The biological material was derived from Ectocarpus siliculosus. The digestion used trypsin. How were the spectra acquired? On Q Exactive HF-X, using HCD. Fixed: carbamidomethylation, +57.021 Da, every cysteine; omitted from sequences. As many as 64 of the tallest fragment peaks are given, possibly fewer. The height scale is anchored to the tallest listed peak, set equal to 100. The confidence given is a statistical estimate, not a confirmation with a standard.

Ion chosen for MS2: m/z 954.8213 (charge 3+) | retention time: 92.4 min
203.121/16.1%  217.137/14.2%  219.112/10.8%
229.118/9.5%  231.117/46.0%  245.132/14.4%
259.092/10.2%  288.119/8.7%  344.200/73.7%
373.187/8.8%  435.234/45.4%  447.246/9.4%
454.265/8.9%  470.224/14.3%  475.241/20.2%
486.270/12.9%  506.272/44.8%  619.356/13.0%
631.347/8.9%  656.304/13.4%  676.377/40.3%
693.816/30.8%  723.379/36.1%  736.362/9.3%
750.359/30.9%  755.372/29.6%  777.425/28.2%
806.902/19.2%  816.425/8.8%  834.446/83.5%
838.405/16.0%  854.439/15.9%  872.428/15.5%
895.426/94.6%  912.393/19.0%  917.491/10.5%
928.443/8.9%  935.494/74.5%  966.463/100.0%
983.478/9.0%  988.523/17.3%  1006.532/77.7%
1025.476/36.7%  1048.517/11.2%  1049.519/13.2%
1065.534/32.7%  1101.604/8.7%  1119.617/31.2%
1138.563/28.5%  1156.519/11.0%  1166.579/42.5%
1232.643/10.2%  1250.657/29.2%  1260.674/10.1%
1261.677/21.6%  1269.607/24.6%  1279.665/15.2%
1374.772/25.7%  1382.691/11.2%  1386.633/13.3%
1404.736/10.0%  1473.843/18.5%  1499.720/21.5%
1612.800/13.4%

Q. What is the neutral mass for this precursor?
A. The value is 2861.442 Da, the product of (m/z − 1.00728) and 3.

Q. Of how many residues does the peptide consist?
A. 26 residues long.

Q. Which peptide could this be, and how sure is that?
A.
#1 VMLMPEDKPETDLIMIATGTGIAPYR, near certain

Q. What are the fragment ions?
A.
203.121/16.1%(a2)  217.137/14.2%(int. ML-28)  219.112/10.8%(none)
229.118/9.5%(int. DL)  231.117/46.0%(b2)  245.132/14.4%(int. ML)
259.092/10.2%(none)  288.119/8.7%(none)  344.200/73.7%(b3)
373.187/8.8%(none)  435.234/45.4%(y3)  447.246/9.4%(a4)
454.265/8.9%(none)  470.224/14.3%(int. PEDK)  475.241/20.2%(b4)
486.270/12.9%(none)  506.272/44.8%(y4)  619.356/13.0%(y5)
631.347/8.9%(none)  656.304/13.4%(none)  676.377/40.3%(y6)
693.816/30.8%(b12^2+)  723.379/36.1%(none)  736.362/9.3%(none)
750.359/30.9%(b13^2+)  755.372/29.6%(none)  777.425/28.2%(y7)
806.902/19.2%(b14^2+)  816.425/8.8%(none)  834.446/83.5%(y8)
838.405/16.0%(none)  854.439/15.9%(none)  872.428/15.5%(b15^2+)
895.426/94.6%(none)  912.393/19.0%(none)  917.491/10.5%(y9-18)
928.443/8.9%(none)  935.494/74.5%(y9)  966.463/100.0%(none)
983.478/9.0%(none)  988.523/17.3%(y10-18)  1006.532/77.7%(y10)
1025.476/36.7%(none)  1048.517/11.2%(none)  1049.519/13.2%(none)
1065.534/32.7%(none)  1101.604/8.7%(y11-18)  1119.617/31.2%(y11)
1138.563/28.5%(none)  1156.519/11.0%(none)  1166.579/42.5%(none)
1232.643/10.2%(y12-18)  1250.657/29.2%(y12)  1260.674/10.1%(none)
1261.677/21.6%(none)  1269.607/24.6%(none)  1279.665/15.2%(none)
1374.772/25.7%(none)  1382.691/11.2%(none)  1386.633/13.3%(b12)
1404.736/10.0%(none)  1473.843/18.5%(none)  1499.720/21.5%(b13)
1612.800/13.4%(b14)
Further peaks fit a co-eluting peptide: VDWPSAVVEGGSSGSGLLTVAGDGSYQLR [z=3] - 656.304 b6, 723.379 y6, 755.372 b7, 838.405 y7, 854.439 b8, 895.426 y8, 966.463 y9, 983.478 b9, 1065.534 y10, 1166.579 y11, 1279.665 y12